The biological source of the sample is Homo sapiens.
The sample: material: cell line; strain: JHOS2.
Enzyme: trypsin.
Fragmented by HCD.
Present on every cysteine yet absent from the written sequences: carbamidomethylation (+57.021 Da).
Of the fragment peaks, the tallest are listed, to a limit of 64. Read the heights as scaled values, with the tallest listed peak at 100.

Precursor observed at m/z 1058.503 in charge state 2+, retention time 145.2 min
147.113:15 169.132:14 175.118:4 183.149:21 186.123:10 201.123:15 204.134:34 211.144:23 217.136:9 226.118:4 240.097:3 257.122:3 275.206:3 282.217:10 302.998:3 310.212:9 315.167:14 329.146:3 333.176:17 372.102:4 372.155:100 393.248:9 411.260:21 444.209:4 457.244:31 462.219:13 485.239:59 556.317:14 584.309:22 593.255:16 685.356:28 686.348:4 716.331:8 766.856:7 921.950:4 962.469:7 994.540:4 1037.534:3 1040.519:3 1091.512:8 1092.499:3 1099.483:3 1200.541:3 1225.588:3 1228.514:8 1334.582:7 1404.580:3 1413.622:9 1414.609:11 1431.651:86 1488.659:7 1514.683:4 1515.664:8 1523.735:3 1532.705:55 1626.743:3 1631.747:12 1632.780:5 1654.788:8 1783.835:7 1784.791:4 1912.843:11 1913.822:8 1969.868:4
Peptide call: [-17.0265]-QYPLVTPNEERNVMEEGK, probability 99%
Mods: cyclisation to pyroglutamate on the N-terminus
Chemical formula: C91H142N24O32S
Taxon: Homo sapiens
Residues the ladder does not order: Q1-P3, N8-E9, R11-V13
Interpreted peaks:
b3	372.16
y12	1431.65
b4	485.24
y13	1532.71
y2	204.13
a4	457.24
b6	685.36
internal PL	211.14
b5	584.31
internal PLVT	411.26
internal PL-CO	183.15
y3	333.18
y5	593.26
y1	147.11
internal VT	201.12
y3-H2O	315.17
y4	462.22
y14	1631.75
y12-NH3	1414.61
y2-H2O	186.12
internal PLV	310.21
y12-H2O	1413.62
y12 2+	716.33
b14	1654.79
y13-NH3	1515.66
y9	1091.51
y11	1334.58
y8	962.47
y13 2+	766.86
b15	1783.84
y4-H2O	444.21
y13-H2O	1514.68
b17	1969.87
b13	1523.74